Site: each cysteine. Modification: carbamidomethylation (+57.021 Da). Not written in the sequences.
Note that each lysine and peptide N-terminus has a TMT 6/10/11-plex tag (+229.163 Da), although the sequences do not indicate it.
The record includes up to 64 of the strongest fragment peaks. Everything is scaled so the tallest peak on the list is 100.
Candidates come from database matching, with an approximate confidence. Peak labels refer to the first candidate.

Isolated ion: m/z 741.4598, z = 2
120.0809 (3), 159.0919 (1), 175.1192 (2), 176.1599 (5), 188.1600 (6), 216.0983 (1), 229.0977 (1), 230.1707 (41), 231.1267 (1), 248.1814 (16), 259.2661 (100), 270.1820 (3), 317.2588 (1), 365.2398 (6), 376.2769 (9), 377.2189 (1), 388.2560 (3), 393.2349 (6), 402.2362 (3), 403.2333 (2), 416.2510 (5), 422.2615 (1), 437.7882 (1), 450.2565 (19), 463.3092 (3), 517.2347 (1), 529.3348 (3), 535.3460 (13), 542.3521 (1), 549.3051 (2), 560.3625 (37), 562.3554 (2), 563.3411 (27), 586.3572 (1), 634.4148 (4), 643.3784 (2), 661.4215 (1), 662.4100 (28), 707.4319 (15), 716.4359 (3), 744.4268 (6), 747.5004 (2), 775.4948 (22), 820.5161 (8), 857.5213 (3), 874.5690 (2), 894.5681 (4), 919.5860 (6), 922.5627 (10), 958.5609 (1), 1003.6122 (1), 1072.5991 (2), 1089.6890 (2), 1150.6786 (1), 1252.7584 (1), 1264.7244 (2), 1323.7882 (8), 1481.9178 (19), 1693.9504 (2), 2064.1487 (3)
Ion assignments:
ion	m/z
immonium F	120.0809
whole tag	230.1707
internal-GIV	270.1820
a1	365.2398
y1	376.2769
b1	393.2349
a2	422.2615
b2	450.2565
y2	463.3092
a3	535.3460
y3-H2O	542.3521
y3	560.3625
b3	563.3411
a4	634.4148
b4	662.4100
y4	707.4319
a5	747.5004
b5	775.4948
y5	820.5161
a6	894.5681
y6	919.5860
b6	922.5627
y8	1089.6890
p	1481.9178
Top candidate: YGIVLFPSK 99%
Modified residues: only the fixed ones
Calculated monoisotopic mass: 1480.9059 Da
Backbone bonds with an ion: 8 of 8
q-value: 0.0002
From protein: Putative phosphoesterase YjcG (yjcG, O31629)
Residues: 3-11
Protein's organism: Bacillus subtilis
Precursor neutral mass: 1480.905 Da

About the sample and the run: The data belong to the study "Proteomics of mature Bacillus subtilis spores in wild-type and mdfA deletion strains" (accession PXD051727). Source species: Bacillus subtilis PY79. Conditions of this sample: strain: PY79; material: mature spores; extract: high pH reversed-phase peptide fraction; fraction: 8. Proteolysis was carried out with trypsin. Data were collected on Orbitrap Fusion.